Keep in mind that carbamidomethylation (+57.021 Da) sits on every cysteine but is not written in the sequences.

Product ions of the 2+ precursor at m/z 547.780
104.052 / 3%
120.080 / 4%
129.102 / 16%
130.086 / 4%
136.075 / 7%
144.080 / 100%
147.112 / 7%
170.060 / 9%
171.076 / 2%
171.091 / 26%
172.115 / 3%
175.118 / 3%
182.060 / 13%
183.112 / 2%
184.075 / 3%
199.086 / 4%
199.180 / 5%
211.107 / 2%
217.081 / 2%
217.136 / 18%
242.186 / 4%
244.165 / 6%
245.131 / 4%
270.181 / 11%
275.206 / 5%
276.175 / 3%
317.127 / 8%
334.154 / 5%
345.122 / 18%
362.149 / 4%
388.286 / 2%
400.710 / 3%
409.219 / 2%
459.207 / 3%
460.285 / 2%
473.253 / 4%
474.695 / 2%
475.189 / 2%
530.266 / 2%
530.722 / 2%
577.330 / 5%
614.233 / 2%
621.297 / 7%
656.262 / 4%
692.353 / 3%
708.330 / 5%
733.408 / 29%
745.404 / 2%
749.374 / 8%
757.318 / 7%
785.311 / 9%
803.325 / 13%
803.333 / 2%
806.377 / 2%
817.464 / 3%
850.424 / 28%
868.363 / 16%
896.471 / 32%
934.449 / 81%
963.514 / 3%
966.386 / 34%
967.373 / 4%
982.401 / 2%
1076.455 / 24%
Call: MLTGDTTVTR
Conf.: highly likely
Calculated monoisotopic mass: 1093.5438 Da; Intensity explained: 12%; Cleavages seen: 6 of 9; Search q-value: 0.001; Neutral mass: 1093.545 Da; Stretches of unproven order: T6-T9
Fragment annotation: 104.052 -> immonium M; 175.118 -> y(1); 217.136 -> a(2); 245.131 -> b(2); 473.253 -> y(9)-H2O++; 577.330 -> y(5); 692.353 -> y(6); 749.374 -> y(7); 850.424 -> y(8); 963.514 -> y(9)

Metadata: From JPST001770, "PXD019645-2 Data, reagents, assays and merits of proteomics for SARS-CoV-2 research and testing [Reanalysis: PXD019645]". The proteins underwent trypsin digestion. The mass spectrometer used for acquisition was Orbitrap Fusion Lumos.